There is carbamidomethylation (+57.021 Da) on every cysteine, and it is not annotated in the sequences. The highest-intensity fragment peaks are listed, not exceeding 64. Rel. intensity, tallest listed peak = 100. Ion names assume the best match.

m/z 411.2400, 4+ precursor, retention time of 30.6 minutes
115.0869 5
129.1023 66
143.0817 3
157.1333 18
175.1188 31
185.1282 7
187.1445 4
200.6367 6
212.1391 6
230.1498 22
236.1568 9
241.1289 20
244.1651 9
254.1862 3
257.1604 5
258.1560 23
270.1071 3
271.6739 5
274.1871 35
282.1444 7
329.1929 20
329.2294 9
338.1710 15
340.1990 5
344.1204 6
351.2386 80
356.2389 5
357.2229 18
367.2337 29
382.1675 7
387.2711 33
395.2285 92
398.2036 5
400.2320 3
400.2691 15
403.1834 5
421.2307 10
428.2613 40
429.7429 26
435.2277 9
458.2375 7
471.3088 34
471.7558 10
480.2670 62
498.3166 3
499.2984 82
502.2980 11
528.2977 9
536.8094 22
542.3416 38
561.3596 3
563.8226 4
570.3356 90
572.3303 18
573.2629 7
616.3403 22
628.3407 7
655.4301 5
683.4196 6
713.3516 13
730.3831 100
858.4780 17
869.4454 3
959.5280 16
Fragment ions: 175.1188 (y1 +R) | 274.1871 (y2 +V) | 387.2711 (y3 +L) | 502.2980 (y4 +D) | 616.3403 (y5 +N) | 730.3831 (y6 +N) | 858.4780 (y7 +K) | 429.7429 (y7++) | 959.5280 (y8 +T) | 480.2670 (y8++) | 536.8094 (y9++ +I) | 572.3303 (y10++ +A) | 258.1560 (b2 +TR) | 357.2229 (b3 +V) | 428.2613 (b4 +A) | 499.2984 (b5 +A) | 570.3356 (b6 +A) | 683.4196 (b7 +I) | 628.3407 (b12++) | 257.1604 (y2-NH3) | 713.3516 (y6-NH3) | 421.2307 (y7-NH3++) | 471.7558 (y8-NH3++) | 528.2977 (y9-NH3++) | 241.1289 (b2-NH3) | 340.1990 (b3-NH3) | 329.2294 (a3) | 400.2691 (a4) | 542.3416 (a6) | 115.0869 (int(AA-CO)) | 143.0817 (int(AA)) | 157.1333 (int(AI-CO)) | 185.1282 (int(AI)) | 212.1391 (int(TK-H2O)) | 230.1498 (int(TK)) | 344.1204 (int(NND)) | 458.2375 (int(TKNN))
Rank 1: TRVAAAITKNNDLVR
ID confidence: very strong
Molecular formula: C69H124N24O22
Calculated monoisotopic mass: 1640.9322 Da
Bonds covered: 13 of 14
Protein's organism: Homo sapiens
Measured neutral mass: 1640.931 Da
Order not fixed by the main ion series: T1-R2

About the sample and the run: Species sampled: Homo sapiens. Peptides were generated by digestion with trypsin. Note that fragmentation was by HCD.